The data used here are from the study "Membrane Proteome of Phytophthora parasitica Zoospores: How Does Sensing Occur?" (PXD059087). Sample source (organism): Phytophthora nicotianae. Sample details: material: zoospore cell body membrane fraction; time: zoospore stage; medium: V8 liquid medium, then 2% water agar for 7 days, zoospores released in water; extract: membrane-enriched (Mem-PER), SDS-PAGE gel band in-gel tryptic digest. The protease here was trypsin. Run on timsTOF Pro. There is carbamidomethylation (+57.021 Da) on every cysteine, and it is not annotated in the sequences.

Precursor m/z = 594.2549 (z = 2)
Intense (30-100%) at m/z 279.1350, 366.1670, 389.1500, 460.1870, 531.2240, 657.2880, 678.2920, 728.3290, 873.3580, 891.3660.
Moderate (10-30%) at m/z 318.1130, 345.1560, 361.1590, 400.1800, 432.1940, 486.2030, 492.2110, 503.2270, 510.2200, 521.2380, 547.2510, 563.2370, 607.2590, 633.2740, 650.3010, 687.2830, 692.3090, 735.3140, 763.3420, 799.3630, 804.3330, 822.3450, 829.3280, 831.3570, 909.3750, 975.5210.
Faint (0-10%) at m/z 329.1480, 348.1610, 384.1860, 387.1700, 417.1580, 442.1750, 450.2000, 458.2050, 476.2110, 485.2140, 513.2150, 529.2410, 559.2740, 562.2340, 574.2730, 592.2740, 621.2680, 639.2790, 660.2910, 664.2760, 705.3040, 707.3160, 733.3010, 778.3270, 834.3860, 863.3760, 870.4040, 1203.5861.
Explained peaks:
279.1350	y(2) +PY
366.1670	y(3) +S
510.2200	y(5) +GS
657.2880	y(6) +F
728.3290	y(7) +A
799.3630	y(8) +A
870.4040	y(9) +A
318.1130	b(3) +ADM
389.1500	b(4) +A
460.1870	b(5) +A
531.2240	b(6) +A
678.2920	b(7) +F
735.3140	b(8) +G
822.3450	b(9) +S
909.3750	b(10) +S
492.2110	y(5)-H2O
639.2790	y(6)-H2O
442.1750	b(5)-H2O
513.2150	b(6)-H2O
804.3330	b(9)-H2O
891.3660	b(10)-H2O
432.1940	a(5)
503.2270	a(6)
650.3010	a(7)
707.3160	a(8)
329.1480	internal GSSP
Candidate: ADMAAAFGSSPY (0.99)
Chemical formula: C52H74N12O18S
Theoretical neutral mass: 1186.4965 Da
Mass error: -1.0 ppm
Intensity explained: 63%
Cleavages seen: 8 of 11
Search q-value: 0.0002
Specificity: one end was not made by the enzyme